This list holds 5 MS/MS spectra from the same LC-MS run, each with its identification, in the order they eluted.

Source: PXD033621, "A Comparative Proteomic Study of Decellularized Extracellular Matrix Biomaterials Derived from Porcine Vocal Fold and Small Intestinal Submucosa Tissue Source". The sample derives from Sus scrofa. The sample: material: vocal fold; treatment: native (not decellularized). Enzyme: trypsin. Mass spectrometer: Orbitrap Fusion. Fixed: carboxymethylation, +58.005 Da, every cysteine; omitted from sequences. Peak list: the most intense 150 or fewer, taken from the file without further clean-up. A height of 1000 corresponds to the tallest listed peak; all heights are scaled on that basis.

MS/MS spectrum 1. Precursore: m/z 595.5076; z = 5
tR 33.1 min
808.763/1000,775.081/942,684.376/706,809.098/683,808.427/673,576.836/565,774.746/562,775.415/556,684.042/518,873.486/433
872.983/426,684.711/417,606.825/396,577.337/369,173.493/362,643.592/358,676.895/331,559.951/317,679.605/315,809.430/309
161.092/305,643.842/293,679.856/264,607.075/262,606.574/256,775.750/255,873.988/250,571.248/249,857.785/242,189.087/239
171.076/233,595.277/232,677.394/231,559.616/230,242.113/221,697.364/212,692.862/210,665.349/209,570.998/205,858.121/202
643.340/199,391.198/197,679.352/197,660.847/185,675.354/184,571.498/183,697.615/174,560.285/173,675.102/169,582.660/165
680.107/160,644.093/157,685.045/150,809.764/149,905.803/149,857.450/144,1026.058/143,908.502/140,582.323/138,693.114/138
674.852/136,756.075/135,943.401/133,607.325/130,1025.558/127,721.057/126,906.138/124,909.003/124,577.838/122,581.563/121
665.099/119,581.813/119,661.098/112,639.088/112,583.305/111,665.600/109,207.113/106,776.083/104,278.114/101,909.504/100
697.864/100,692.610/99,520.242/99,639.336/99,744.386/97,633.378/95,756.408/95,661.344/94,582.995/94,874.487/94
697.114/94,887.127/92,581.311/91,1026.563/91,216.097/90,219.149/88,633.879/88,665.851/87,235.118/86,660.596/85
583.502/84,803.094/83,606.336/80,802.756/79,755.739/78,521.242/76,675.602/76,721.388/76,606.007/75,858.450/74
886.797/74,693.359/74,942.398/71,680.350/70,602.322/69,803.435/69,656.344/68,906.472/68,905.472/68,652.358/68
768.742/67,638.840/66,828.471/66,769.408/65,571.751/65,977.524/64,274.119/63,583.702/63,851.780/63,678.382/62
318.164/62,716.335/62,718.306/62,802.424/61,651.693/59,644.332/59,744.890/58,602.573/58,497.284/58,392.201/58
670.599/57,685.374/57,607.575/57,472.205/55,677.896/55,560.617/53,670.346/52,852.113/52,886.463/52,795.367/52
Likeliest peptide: TSAGSFTGSQPHAPASHSLPARPPPPAPPR
Match confidence: very high
Chemical formula: C131H201N41O39; Bond coverage: 16 of 29
Ions assigned: a2 = 161.092, b2-H2O = 171.076, b2 = 189.087, int(SAG) = 216.097, b3-H2O = 242.113, y14^3 = 497.284, b12-NH3^2 = 571.248, b12-NH3^2 M+1 = 571.751, y11^2 = 576.836, y11^2 M+1 = 577.337, y11^2 M+2 = 577.838, y17^3 = 582.323, y17^3 M+1 = 582.660, y17^3 M+2 = 582.995, y18^3 = 606.007, y18^3 M+1 = 606.336, y12^2 = 633.378, y12^2 M+1 = 633.879, y19^3 = 651.693, y13^2 = 676.895, y13^2 M+1 = 677.394, y13^2 M+2 = 677.896, y20^3 = 684.042, y20^3 M+1 = 684.376, y20^3 M+2 = 684.711, y20^3 M+3 = 685.045, y22^3 = 755.739, y22^3 M+1 = 756.075, y22^3 M+2 = 756.408, y23^3 = 774.746, y23^3 M+1 = 775.081, y23^3 M+2 = 775.415, y23^3 M+3 = 775.750, y24^3 = 808.427, y24^3 M+1 = 808.763, y24^3 M+2 = 809.098, y24^3 M+3 = 809.430, y8 = 828.471, y25^3 = 857.450, y25^3 M+1 = 857.785, y25^3 M+2 = 858.121, y25^3 M+3 = 858.450, y17^2 = 872.983, y17^2 M+1 = 873.486, y17^2 M+2 = 873.988, y17^2 M+3 = 874.487, y26^3 = 886.463, y26^3 M+1 = 886.797, y26^3 M+2 = 887.127, y27^3 = 905.472, y27^3 M+1 = 905.803, y27^3 M+2 = 906.138, y27^3 M+3 = 906.472, y18^2 = 908.502, y18^2 M+1 = 909.003, y18^2 M+2 = 909.504, y20^2 = 1025.558, y20^2 M+1 = 1026.058, y20^2 M+2 = 1026.563

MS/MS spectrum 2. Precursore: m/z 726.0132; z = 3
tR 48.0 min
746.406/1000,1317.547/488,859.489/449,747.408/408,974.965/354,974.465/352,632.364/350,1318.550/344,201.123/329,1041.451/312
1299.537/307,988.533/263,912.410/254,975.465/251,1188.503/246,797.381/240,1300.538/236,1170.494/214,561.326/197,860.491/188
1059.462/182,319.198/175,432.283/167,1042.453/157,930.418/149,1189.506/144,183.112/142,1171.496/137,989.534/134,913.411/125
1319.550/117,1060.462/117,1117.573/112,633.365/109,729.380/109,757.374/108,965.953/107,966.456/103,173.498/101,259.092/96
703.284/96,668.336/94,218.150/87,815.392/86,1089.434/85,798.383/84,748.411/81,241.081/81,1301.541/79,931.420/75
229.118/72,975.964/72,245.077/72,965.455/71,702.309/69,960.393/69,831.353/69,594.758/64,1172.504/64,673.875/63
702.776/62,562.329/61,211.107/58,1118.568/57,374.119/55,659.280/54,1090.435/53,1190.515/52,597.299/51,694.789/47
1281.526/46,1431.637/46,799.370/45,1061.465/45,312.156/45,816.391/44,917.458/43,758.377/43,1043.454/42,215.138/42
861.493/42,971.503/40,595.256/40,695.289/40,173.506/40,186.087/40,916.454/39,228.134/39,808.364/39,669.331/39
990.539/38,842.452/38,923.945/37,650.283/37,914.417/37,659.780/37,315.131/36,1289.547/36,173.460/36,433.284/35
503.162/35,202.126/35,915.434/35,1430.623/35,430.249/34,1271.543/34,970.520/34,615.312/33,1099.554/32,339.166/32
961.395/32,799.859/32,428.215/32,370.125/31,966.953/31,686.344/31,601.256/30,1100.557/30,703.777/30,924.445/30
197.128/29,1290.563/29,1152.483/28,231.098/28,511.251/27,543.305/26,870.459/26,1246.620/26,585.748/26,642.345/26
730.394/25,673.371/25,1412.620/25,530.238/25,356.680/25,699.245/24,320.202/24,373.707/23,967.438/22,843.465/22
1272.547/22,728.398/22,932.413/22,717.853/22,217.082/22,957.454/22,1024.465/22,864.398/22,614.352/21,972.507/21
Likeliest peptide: EVTERAEDEEEINAELTAK
Match confidence: very high
Chemical formula: C89H146N24O39; Bond coverage: 15 of 18
Ions assigned: int(NA) = 186.087, int(LT-H2O) = 197.128, a2 = 201.123, a2 M+1 = 202.126, b2-H2O = 211.107, int(LT) = 215.138, int(ED-CO) = 217.082, y2 = 218.150, int(IN) = 228.134, b2 = 229.118, int(TE) = 231.098, int(EE-H2O) = 241.081, int(ED) = 245.077, int(EE) = 259.092, b3-H2O = 312.156, int(NAE) = 315.131, y3 = 319.198, y3 M+1 = 320.202, y7^2 = 373.707, int(EDE) = 374.119, int(EINA) = 428.215, y8^2 = 430.249, y4 = 432.283, y4 M+1 = 433.284, int(EDEE) = 503.162, b9^2 = 530.238, y5 = 561.326, y5 M+1 = 562.329, b10-H2O^2 = 585.748, b10^2 = 594.758, b10^2 M+1 = 595.256, b5-H2O = 597.299, y6-H2O = 614.352, b5 = 615.312, y6 = 632.364, y6 M+1 = 633.365, b11^2 = 659.280, b11^2 M+1 = 659.780, b6-H2O = 668.336, b6 = 686.344, y7-H2O = 728.398, y7-NH3 = 729.380, y7 = 746.406, y7 M+1 = 747.408, y7 M+2 = 748.411, b7-H2O = 797.381, b7-H2O M+1 = 798.383, b14^2 = 808.364, b7 = 815.392, b7 M+1 = 816.391, y8 = 859.489, y8 M+1 = 860.491, y8 M+2 = 861.493, b8-H2O = 912.410, b8-H2O M+1 = 913.411, b8-H2O M+2 = 914.417, y16-NH3^2 = 915.434, y16^2 = 923.945, y16^2 M+1 = 924.445, b8 = 930.418, b8 M+1 = 931.420, y17-H2O^2 = 965.455, y17-NH3^2 = 965.953, y17-NH3^2 M+1 = 966.456, y17-NH3^2 M+2 = 966.953, y9-H2O = 970.520, y9-NH3 = 971.503, y9-NH3 M+1 = 972.507, y17^2 = 974.465, y17^2 M+1 = 974.965, y17^2 M+2 = 975.465, y17^2 M+3 = 975.964, y9 = 988.533, y9 M+1 = 989.534, y9 M+2 = 990.539, b9-H2O = 1041.451, b9-H2O M+1 = 1042.453, b9-H2O M+2 = 1043.454, b9 = 1059.462, b9 M+1 = 1060.462, b9 M+2 = 1061.465, y10 = 1117.573, y10 M+1 = 1118.568, b10-H2O = 1170.494, b10-H2O M+1 = 1171.496, b10-H2O M+2 = 1172.504, b10 = 1188.503, b10 M+1 = 1189.506, b10 M+2 = 1190.515, y11 = 1246.620, a11 = 1289.547, b11-H2O = 1299.537, b11-H2O M+1 = 1300.538, b11-H2O M+2 = 1301.541, b11 = 1317.547, b11 M+1 = 1318.550, b11 M+2 = 1319.550, b12-H2O = 1412.620, b12 = 1430.623, b12 M+1 = 1431.637

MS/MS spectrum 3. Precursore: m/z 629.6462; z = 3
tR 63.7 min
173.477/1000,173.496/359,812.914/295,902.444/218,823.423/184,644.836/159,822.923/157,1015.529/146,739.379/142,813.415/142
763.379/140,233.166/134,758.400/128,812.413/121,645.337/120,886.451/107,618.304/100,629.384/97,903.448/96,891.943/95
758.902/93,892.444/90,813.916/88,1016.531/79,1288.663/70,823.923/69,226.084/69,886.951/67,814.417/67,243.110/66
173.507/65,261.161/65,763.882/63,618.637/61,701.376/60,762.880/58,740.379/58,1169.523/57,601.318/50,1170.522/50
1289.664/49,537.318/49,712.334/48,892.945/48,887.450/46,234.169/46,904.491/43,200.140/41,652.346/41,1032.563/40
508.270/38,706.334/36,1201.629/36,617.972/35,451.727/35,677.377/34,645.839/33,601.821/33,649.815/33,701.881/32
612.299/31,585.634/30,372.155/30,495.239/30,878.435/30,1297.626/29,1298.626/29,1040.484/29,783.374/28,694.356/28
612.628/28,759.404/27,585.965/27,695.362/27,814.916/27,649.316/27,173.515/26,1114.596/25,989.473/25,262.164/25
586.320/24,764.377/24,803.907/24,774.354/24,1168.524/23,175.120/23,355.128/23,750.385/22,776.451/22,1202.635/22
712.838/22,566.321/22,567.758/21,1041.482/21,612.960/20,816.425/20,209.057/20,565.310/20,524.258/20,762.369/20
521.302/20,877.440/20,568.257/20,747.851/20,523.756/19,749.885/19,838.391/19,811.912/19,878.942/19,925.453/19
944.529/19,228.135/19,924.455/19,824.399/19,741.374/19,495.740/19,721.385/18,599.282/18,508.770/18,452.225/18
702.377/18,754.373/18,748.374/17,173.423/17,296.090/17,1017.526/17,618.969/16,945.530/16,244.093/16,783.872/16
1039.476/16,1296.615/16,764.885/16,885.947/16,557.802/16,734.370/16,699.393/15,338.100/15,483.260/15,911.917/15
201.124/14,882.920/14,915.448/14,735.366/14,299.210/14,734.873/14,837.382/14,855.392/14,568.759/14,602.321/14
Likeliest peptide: NQENISSVLYSDSFRK
Match confidence: very high
Chemical formula: C81H127N23O29; Bond coverage: 11 of 15
Ions assigned: b2-NH3 = 226.084, b2 = 243.110, b3-NH3 = 355.128, b3 = 372.155, y7^2 = 451.727, y7^2 M+1 = 452.225, y8^2 = 508.270, y8^2 M+1 = 508.770, y4 = 537.318, y9^2 = 557.802, b5 = 599.282, y10^2 = 601.318, y10^2 M+1 = 601.821, y10^2 M+2 = 602.321, y11^2 = 644.836, y11^2 M+1 = 645.337, y11^2 M+2 = 645.839, y5 = 652.346, y12^2 = 701.376, y12^2 M+1 = 701.881, y12^2 M+2 = 702.377, y6 = 739.379, y6 M+1 = 740.379, y13-NH3^2 = 749.885, y13-NH3^2 M+1 = 750.385, y13^2 = 758.400, y13^2 M+1 = 758.902, y13^2 M+2 = 759.404, y14^2 = 822.923, y14^2 M+1 = 823.423, y14^2 M+2 = 823.923, b8-NH3 = 855.392, y15-NH3^2 = 878.435, y15-NH3^2 M+1 = 878.942, y7 = 902.444, y7 M+1 = 903.448, y8 = 1015.529, y8 M+1 = 1016.531, y8 M+2 = 1017.526, y9 = 1114.596, y10 = 1201.629, y10 M+1 = 1202.635, y11 = 1288.663, y11 M+1 = 1289.664
Probable co-eluting peptide: IFVGGIKEDTEEYNLR (3+, m/z 628.32): y1 = 175.120, b2 = 261.161, y4 = 565.310, y5 = 694.356, y7 = 924.455, y8 = 1039.476, y9 = 1168.524, y10 = 1296.615

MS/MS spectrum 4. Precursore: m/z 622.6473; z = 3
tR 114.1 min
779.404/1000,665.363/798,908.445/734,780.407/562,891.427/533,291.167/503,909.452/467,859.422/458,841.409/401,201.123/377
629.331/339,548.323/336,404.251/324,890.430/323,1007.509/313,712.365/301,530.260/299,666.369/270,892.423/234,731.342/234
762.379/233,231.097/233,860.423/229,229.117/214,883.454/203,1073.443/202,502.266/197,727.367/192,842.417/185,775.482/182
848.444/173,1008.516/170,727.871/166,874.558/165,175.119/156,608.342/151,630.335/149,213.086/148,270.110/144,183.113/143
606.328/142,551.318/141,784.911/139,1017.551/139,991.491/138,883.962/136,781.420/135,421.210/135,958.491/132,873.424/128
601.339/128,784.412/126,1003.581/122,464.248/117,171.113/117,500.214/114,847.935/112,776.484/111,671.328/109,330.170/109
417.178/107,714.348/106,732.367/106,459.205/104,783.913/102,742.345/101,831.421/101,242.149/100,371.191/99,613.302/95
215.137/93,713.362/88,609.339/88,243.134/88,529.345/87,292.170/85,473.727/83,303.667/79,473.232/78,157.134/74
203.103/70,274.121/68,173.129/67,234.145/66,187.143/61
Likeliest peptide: GPDFLVTEVENGGFLGSK
Match confidence: very high
Chemical formula: C84H128N20O28; Bond coverage: 13 of 17
Ions assigned: int(LG) = 171.113, int(VT-CO) = 173.129, int(VT-H2O) = 183.113, int(VT) = 201.123, int(TE-CO) = 203.103, int(PD) = 213.086, int(EV) = 229.117, int(TE) = 231.097, y2 = 234.145, b3 = 270.110, y3 = 291.167, y3 M+1 = 292.170, y4 = 404.251, b4 = 417.178, a5 = 502.266, b5 = 530.260, y5 = 551.318, a6 = 601.339, y6 = 608.342, b6 = 629.331, b6 M+1 = 630.335, y7 = 665.363, y7 M+1 = 666.369, b7-H2O = 712.365, b7-H2O M+1 = 713.362, y8-NH3 = 762.379, y8 = 779.404, y8 M+1 = 780.407, a8 = 831.421, b8-H2O = 841.409, b8-H2O M+1 = 842.417, b8 = 859.422, b8 M+1 = 860.423, y9-H2O = 890.430, y9-NH3 = 891.427, y9-NH3 M+1 = 892.423, y9 = 908.445, y9 M+1 = 909.452, b9 = 958.491, y10 = 1007.509, y10 M+1 = 1008.516

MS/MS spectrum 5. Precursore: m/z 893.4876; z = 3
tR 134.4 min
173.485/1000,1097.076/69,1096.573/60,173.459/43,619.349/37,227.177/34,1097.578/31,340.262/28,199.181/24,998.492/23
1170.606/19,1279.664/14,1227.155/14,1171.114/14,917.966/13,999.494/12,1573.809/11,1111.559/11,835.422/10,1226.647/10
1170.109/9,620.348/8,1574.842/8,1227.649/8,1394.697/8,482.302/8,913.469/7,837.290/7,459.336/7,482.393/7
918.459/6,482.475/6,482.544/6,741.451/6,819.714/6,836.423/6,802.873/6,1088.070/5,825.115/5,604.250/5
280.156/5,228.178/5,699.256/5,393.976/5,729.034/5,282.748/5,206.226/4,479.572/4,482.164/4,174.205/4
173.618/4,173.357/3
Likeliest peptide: LLLFPFLSPQKDPAIYTDPEVFK
Match confidence: high
Chemical formula: C131H196N26O34; Bond coverage: 9 of 22
Ions assigned: a2 = 199.181, b2 = 227.177, b2 M+1 = 228.178, b3 = 340.262, y5 = 619.349, y5 M+1 = 620.348, y7 = 835.422, y7 M+1 = 836.423, y16^2 = 917.966, y8 = 998.492, y8 M+1 = 999.494, y19-NH3^2 = 1088.070, y19^2 = 1096.573, y19^2 M+1 = 1097.076, y19^2 M+2 = 1097.578, y20^2 = 1170.109, y20^2 M+1 = 1170.606, y20^2 M+2 = 1171.114, y21^2 = 1226.647, y21^2 M+1 = 1227.155, y21^2 M+2 = 1227.649, y11 = 1279.664, y12 = 1394.697